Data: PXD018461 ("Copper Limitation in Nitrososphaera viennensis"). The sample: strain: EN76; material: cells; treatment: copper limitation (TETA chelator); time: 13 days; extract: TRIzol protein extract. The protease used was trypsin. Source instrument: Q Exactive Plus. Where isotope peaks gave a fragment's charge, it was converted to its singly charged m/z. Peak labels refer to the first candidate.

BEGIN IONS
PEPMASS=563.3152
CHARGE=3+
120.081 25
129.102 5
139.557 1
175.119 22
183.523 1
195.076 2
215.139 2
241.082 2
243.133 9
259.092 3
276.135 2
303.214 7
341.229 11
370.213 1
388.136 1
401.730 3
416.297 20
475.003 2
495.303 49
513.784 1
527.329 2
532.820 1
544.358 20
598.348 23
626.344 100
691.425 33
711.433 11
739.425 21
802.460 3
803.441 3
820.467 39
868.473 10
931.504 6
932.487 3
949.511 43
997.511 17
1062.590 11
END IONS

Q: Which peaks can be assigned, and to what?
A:
  175.12 y1 +R
  303.21 y2 +K
  416.30 y3 +I
  544.36 y4 +Q
  691.43 y5 +F
  820.47 y6 +E
  949.51 y7 +E
  1062.59 y8 +L
  341.23 b3 +RIA
  495.30 b5 +PG
  626.34 b6 +M
  739.43 b7 +L
  370.21 b7(2+)
  868.47 b8 +E
  997.51 b9 +E
  527.33 y4-NH3
  802.46 y6-H2O
  803.44 y6-NH3
  401.73 y6-H2O(2+)
  931.50 y7-H2O
  932.49 y7-NH3
  598.35 a6
  711.43 a7
  215.14 int(LE-CO)
  241.08 int(EE-H2O)
  243.13 int(LE)
  259.09 int(EE)
  276.14 int(FQ)
  120.08 imm F

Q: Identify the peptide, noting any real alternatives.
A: RIAPGMLEEFQIKR, probability 99%

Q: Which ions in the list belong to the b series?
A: b3, b5, b6, b7, b8 and b9.

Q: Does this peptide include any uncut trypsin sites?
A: 2, namely after R1 and K13.

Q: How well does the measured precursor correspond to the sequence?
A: The error is -0.1 ppm relative to the theoretical m/z of 563.3153.

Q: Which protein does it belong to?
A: DNA-directed RNA polymerase subunit beta (rpoB, A0A060HG39), residues 243 to 256.